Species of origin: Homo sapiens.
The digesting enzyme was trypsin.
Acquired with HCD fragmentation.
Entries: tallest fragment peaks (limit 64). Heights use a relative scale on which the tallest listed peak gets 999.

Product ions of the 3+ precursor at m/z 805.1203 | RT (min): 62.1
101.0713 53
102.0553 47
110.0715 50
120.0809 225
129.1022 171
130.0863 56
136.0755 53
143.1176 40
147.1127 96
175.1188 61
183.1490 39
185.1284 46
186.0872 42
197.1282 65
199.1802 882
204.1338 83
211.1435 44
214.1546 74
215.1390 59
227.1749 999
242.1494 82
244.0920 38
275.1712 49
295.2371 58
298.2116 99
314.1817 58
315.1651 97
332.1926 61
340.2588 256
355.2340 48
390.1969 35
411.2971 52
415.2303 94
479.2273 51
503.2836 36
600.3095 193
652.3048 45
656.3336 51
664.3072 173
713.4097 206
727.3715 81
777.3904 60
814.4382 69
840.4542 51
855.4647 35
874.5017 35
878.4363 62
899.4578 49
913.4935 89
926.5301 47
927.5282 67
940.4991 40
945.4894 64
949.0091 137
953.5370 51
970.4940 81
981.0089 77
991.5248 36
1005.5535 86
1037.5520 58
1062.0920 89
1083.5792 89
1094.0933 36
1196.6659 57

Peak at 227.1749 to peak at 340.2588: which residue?
Observed difference: 113.0839. Matching residue: leucine or isoleucine (L/I). Residue mass: 113.0841.

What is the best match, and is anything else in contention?
LLLLAGVDRLDKDLTIGQM(+15.99)QGK
Certainty: almost certain
Other candidates: none

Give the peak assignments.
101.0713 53 immonium Q
102.0553 47 ?
110.0715 50 ?
120.0809 225 ?
129.1022 171 y1-18
130.0863 56 y1-17
136.0755 53 ?
143.1176 40 ?
147.1127 96 y1
175.1188 61 ?
183.1490 39 ?
185.1284 46 LA internal
186.0872 42 GQ internal
197.1282 65 LT-18 internal
199.1802 882 a2
204.1338 83 y2
211.1435 44 ?
214.1546 74 ?
215.1390 59 LT internal
227.1749 999 b2
242.1494 82 LAG internal
244.0920 38 ?
275.1712 49 ?
295.2371 58 ?
298.2116 99 LLA internal
314.1817 58 y3-18
315.1651 97 y3-17
332.1926 61 y3
340.2588 256 b3
355.2340 48 LLAG internal
390.1969 35 ?
411.2971 52 LLLA internal
415.2303 94 y4-64
479.2273 51 y4
503.2836 36 ?
600.3095 193 y6-64
652.3048 45 ?
656.3336 51 ?
664.3072 173 y6
713.4097 206 ?
727.3715 81 ?
777.3904 60 y7
814.4382 69 y8-64
840.4542 51 ?
855.4647 35 ?
874.5017 35 ?
878.4363 62 y8
899.4578 49 ?
913.4935 89 y17-64(2+)
926.5301 47 ?
927.5282 67 y9-64
940.4991 40 ?
945.4894 64 y17(2+)
949.0091 137 y18-64(2+)
953.5370 51 ?
970.4940 81 ?
981.0089 77 y18(2+)
991.5248 36 y9
1005.5535 86 y19-64(2+)
1037.5520 58 y19(2+)
1062.0920 89 y20-64(2+)
1083.5792 89 ?
1094.0933 36 y20(2+)
1196.6659 57 ?

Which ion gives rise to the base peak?
The m/z 227.1749 peak is b2, meaning the first 2 residues (LL), charge 1+.

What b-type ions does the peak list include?
b2 and b3.

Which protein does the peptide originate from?
Protein phosphatase methylesterase 1 (PPME1, Q9Y570), residues 317 to 338.